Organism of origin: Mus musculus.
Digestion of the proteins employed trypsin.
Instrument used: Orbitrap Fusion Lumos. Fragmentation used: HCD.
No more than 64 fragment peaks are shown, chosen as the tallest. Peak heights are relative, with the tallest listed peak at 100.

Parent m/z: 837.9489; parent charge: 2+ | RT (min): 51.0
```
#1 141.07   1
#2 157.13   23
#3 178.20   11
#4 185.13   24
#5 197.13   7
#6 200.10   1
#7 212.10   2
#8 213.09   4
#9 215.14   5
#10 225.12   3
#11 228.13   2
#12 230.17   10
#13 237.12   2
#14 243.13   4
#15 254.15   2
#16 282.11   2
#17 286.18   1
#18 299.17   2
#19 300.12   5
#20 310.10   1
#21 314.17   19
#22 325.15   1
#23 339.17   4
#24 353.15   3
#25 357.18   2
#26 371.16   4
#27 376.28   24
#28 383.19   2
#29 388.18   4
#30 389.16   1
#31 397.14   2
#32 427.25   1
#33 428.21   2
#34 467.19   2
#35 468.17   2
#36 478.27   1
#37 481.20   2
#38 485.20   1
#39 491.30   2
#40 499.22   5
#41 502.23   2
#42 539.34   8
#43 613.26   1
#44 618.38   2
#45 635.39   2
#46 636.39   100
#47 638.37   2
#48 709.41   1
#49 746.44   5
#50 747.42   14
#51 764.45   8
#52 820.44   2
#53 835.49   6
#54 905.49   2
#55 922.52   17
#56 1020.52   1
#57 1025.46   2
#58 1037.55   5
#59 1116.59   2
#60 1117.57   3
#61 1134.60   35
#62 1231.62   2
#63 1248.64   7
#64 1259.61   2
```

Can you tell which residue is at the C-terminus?
The residue is lysine (K).

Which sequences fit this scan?
* AIEINPDSAQPYK[+229.1629]	confident

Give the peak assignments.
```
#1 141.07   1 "unassigned"
#2 157.13   23 "a2"
#3 178.20   11 "unassigned"
#4 185.13   24 "b2"
#5 197.13   7 "unassigned"
#6 200.10   1 "internal-AQ"
#7 212.10   2 "internal-NP"
#8 213.09   4 "internal-PD"
#9 215.14   5 "internal-IE-CO"
#10 225.12   3 "internal-IE-H2O"
#11 228.13   2 "internal-IN"
#12 230.17   10 "intact tag"
#13 237.12   2 "unassigned"
#14 243.13   4 "internal-IE"
#15 254.15   2 "unassigned"
#16 282.11   2 "internal-PDS-H2O"
#17 286.18   1 "a3"
#18 299.17   2 "unassigned"
#19 300.12   5 "internal-PDS"
#20 310.10   1 "unassigned"
#21 314.17   19 "b3"
#22 325.15   1 "unassigned"
#23 339.17   4 "internal-EIN-H2O"
#24 353.15   3 "unassigned"
#25 357.18   2 "internal-EIN"
#26 371.16   4 "internal-PDSA"
#27 376.28   24 "y1"
#28 383.19   2 "unassigned"
#29 388.18   4 "unassigned"
#30 389.16   1 "unassigned"
#31 397.14   2 "unassigned"
#32 427.25   1 "b4"
#33 428.21   2 "unassigned"
#34 467.19   2 "unassigned"
#35 468.17   2 "unassigned"
#36 478.27   1 "unassigned"
#37 481.20   2 "unassigned"
#38 485.20   1 "unassigned"
#39 491.30   2 "unassigned"
#40 499.22   5 "internal-PDSAQ"
#41 502.23   2 "unassigned"
#42 539.34   8 "y2"
#43 613.26   1 "unassigned"
#44 618.38   2 "y3-H2O"
#45 635.39   2 "unassigned"
#46 636.39   100 "y3"
#47 638.37   2 "unassigned"
#48 709.41   1 "unassigned"
#49 746.44   5 "y4-H2O"
#50 747.42   14 "y4-NH3"
#51 764.45   8 "y4"
#52 820.44   2 "unassigned"
#53 835.49   6 "y5"
#54 905.49   2 "y6-NH3"
#55 922.52   17 "y6"
#56 1020.52   1 "y7-NH3"
#57 1025.46   2 "unassigned"
#58 1037.55   5 "y7"
#59 1116.59   2 "y8-H2O"
#60 1117.57   3 "y8-NH3"
#61 1134.60   35 "y8"
#62 1231.62   2 "y9-NH3"
#63 1248.64   7 "y9"
#64 1259.61   2 "unassigned"
```

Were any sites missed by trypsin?
None present.

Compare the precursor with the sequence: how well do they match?
From the calculated m/z, 837.9486, an error of +0.3 ppm follows.